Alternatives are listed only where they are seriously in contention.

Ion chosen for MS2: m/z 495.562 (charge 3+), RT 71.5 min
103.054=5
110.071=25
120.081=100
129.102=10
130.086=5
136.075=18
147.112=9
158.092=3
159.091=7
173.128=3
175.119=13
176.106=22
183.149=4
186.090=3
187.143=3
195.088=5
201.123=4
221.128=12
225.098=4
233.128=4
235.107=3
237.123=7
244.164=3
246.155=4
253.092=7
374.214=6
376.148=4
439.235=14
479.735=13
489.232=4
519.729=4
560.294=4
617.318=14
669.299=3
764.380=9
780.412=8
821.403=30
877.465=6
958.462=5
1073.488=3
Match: FTYDHGFGWQAR
ID confidence: 0.99
PTMs: none
Calculated monoisotopic mass: 1483.6633 Da
Cleavages seen: 10 of 11
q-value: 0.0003
Neutral mass: 1483.664 Da
Fragment annotation: immonium H = 110.071; immonium F = 120.081; immonium Y = 136.075; y1-NH3 = 158.092; immonium W = 159.091; y1 = 175.119; internal HG = 195.088; a2 = 221.128; internal DH-CO = 225.098; y2 = 246.155; internal DH = 253.092; y3 = 374.214; y8++ = 479.735; y4 = 560.294; y5 = 617.318; y11++ = 669.299; y6 = 764.380; y7 = 821.403; y8 = 958.462; y9 = 1073.488

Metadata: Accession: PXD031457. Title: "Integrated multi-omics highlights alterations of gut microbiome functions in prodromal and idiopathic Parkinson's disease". Sample details: organism: human gut metagenome; material: feces. Proteins were proteolysed with trypsin. The spectra were recorded on Q Exactive HF.